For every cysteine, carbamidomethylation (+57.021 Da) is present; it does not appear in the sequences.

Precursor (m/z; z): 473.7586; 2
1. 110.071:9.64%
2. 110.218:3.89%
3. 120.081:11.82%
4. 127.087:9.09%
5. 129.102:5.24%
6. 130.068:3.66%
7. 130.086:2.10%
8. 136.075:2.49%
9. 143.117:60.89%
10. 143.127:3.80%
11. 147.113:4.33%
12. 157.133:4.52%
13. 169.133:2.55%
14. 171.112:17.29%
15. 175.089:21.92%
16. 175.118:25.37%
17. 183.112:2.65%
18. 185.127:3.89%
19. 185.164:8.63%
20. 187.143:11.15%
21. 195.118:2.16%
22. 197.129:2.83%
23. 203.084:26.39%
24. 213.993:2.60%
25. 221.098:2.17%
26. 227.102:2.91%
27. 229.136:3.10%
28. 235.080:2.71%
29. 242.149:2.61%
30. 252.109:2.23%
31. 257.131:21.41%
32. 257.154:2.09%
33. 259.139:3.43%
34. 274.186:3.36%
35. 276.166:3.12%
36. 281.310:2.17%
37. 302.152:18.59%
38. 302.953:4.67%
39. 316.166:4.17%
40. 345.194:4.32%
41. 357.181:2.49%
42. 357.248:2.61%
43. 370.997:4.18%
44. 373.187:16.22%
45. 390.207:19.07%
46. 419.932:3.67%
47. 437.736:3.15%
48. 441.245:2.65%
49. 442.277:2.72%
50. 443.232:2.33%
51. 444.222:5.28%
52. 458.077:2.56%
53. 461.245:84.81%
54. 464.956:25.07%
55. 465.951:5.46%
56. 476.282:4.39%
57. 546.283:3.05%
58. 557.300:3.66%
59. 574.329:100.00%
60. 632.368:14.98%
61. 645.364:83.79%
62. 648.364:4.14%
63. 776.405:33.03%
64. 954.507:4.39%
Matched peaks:
y1	175.12
y2	276.17
y3	390.21
y4	461.25
y5	574.33
y6	645.36
y7	776.41
b2	171.11
b3	302.15
b4	373.19
y2-NH3	259.14
y4-H2O	443.23
y4-NH3	444.22
y5-NH3	557.30
a2	143.12
a4	345.19
internal-AI-CO	157.13
internal-MA-CO	175.09
internal-AI	185.13
internal-MA	203.08
internal-IMA	316.17
Possible peptides:
1. GIMAIANTR (confident, 99%)
Modifications: none
Chemical formula: C39H71N13O12S
Calculated mass: 945.5066 Da
Explained intensity: 71%
Bonds covered: 7 of 8
Organism: Homo sapiens
Residues the ladder does not order: G1-I2

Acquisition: The sample was prepared from Homo sapiens. Method used for fragmentation: HCD.